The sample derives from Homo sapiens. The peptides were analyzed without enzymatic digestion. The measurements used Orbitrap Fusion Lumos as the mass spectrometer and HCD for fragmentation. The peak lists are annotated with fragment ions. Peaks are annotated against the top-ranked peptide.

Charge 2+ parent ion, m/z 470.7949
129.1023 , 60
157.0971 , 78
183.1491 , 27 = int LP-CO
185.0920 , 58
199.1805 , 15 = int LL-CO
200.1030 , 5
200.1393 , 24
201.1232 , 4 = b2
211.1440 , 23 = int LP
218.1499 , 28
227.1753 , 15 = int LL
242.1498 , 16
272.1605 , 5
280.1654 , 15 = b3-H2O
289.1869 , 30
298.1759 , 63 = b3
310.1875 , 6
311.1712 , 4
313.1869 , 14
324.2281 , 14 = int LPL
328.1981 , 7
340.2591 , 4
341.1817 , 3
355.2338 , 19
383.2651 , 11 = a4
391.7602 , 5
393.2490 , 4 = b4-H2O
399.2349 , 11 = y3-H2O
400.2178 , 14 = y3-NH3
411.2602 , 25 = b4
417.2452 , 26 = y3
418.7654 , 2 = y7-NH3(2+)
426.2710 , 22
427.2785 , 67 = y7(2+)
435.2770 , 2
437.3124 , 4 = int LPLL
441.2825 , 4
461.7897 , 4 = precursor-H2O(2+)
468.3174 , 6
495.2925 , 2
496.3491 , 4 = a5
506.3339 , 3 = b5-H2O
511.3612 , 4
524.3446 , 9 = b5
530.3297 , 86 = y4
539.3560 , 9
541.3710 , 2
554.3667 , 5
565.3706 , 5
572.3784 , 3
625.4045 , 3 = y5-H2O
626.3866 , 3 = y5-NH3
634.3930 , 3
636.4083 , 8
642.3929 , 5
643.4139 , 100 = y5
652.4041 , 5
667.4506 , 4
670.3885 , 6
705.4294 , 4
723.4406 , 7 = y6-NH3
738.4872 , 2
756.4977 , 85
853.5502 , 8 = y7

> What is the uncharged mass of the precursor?
From (m/z − 1.00728) × 2 we get 939.575 Da.

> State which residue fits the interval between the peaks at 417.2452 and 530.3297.
It works out to 113.0845, which fits leucine or isoleucine (L/I) (residue mass 113.0841).

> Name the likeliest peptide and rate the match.
SLPLLREL
Confidence: fairly high, 90%
Also possible: LPSLAIQSL-[-0.9840] (very low, 10%)
Another sequence also explains some of the peaks.

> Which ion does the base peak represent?
That peak, m/z 643.4139, is y5: the last 5 residues (LLREL), charge 1+.